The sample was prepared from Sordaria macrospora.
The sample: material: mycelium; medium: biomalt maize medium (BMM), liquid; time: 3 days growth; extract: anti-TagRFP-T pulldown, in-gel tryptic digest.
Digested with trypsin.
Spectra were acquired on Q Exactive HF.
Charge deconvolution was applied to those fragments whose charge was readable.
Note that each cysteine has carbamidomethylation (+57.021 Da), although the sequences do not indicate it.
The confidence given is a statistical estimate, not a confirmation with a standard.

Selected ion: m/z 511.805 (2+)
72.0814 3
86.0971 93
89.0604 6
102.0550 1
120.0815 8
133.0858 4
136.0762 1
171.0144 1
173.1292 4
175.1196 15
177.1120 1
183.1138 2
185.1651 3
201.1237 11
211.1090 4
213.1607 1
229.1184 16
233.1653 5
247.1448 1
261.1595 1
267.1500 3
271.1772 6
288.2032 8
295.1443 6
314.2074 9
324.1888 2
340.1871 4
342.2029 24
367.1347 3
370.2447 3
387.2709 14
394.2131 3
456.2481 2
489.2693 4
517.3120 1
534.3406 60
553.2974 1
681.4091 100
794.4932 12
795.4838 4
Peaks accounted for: 175.1196: y1 +R, 288.2032: y2 +I, 387.2709: y3 +V, 534.3406: y4 +F, 681.4091: y5 +F, 794.4932: y6 +L, 229.1184: b2 +[+27.9949]-SL, 342.2029: b3 +L, 489.2693: b4 +F, 271.1772: y2-NH3, 370.2447: y3-NH3, 517.3120: y4-NH3, 211.1090: b2-H2O, 324.1888: b3-H2O, 201.1237: a2, 314.2074: a3, 185.1651: internal VI-CO, 213.1607: internal VI, 233.1653: internal LF-CO, 247.1448: internal FV, 261.1595: internal LF, 267.1500: internal FF-CO, 295.1443: internal FF, 394.2131: internal FFV, 72.0814: imm. V, 86.0971: imm. L/I, 120.0815: imm. F
Peptide: [+27.9949]-SLLFFVIR
Certainty: high
Lower-ranked matches: S[+27.9949]LLFFVIR [very low]
Positional isomers that this scan does not fully resolve.
Theoretical neutral mass: 1021.5961 Da | Share of listed intensity explained: 93% | Bond coverage: 6 of 7 | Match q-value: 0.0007 | Source protein: GB1/RHD3-type G domain-containing protein (SEY1, A0A8S8ZF01) | Protein positions: 186-193 | Protein's organism: Sordaria macrospora | Precursor neutral mass: 1021.595 Da | Stretches of unproven order: S1-L2